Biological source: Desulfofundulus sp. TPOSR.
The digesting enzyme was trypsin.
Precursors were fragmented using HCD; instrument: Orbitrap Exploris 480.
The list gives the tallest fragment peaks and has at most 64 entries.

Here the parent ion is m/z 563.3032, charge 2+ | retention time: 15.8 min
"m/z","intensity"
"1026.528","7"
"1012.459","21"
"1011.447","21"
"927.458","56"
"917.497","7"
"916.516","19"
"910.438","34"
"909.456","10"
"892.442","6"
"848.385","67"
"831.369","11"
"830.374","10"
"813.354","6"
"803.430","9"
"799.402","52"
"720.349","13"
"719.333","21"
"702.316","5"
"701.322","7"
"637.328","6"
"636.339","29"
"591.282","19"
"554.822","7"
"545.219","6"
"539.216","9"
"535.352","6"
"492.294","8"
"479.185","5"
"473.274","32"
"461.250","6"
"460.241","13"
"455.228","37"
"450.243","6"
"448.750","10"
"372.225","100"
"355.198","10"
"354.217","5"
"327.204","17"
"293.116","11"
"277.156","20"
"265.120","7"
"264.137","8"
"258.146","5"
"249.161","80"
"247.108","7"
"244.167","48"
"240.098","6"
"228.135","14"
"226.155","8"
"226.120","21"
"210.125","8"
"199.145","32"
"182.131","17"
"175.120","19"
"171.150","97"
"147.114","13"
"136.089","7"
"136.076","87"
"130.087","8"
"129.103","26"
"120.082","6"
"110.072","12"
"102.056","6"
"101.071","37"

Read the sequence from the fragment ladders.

The precursor at m/z 563.3032 with charge 2+ has a neutral mass of 1124.592 Da.

y series (read from the C-terminus; start 19.018, water plus a proton):
y1 147.114: +128.096 = K
y3 372.225: +225.111 = maybe P + Q; order not shown
y4 473.274: +101.049 = T
y5 636.339: +163.065 = Y
y6 799.402: +163.063 = Y
y7 927.458: +128.056 = Q
y8 1026.528: +99.070 = V
Delta mass, final y ion to intact peptide (MH+): 99.07 = V

b ladder from the N-terminus, baseline proton = 1.007:
b2 199.145: +198.138 = tentatively V + V
b3 327.204: +128.059 = Q

So far the sequence reads VVQYYT<225.111>K, with masses in place of the unread parts.

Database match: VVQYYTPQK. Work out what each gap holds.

The gap of 225.111 is PQ, calculated 225.111.
Whole peptide: calculated 1124.587 Da, measured 1124.592.

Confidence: firm
Peak annotations: 101.071 [imm Q], 129.103 [y1-H2O], 130.087 [y1-NH3], 136.076 [imm Y], 147.114 [y1], 171.150 [a2], 199.145 [b2], 226.120 [internal PQ], 228.135 [y4-H2O++], 247.108 [internal YT-H2O], 258.146 [y2-NH3], 265.120 [internal YT], 327.204 [b3], 354.217 [y3-H2O], 355.198 [y3-NH3], 372.225 [y3], 455.228 [y7-H2O++], 473.274 [y4], 636.339 [y5], 799.402 [y6], 909.456 [y7-H2O], 910.438 [y7-NH3], 927.458 [y7], 1026.528 [y8]
Likely also present: LYEQMSEPK, charge 2, m/z 562.77; its peaks: 244.167 [y2], 277.156 [b2], 460.241 [y4], 591.282 [y5], 848.385 [y7], 1011.447 [y8]